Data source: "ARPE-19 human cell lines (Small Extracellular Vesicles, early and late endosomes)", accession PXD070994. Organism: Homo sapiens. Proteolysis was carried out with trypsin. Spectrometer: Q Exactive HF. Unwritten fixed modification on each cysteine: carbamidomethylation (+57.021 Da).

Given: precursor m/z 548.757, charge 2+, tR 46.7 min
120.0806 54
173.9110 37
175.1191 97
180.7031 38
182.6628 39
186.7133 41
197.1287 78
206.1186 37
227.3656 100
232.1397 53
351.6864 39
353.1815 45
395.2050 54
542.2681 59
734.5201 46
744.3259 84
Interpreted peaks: 175.1191 [y1 +R] | 232.1397 [y2 +G] | 395.2050 [y3 +Y] | 542.2681 [y4 +F] | 744.3259 [y6 +SD] | 353.1815 [b3 +[Gln->pyro-Glu]-QLQ] | 197.1287 [a2] | 120.0806 [F immonium]
Best hit: [Gln->pyro-Glu]-QLQSDFYGR, probability 99%
Chemical formula: C49H69N13O16; Share of listed intensity explained: 58%; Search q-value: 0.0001; Source protein: Early endosome antigen 1 (EEA1, Q15075); Position in protein: 1030-1038; Organism: Homo sapiens; Precursor neutral mass: 1095.499 Da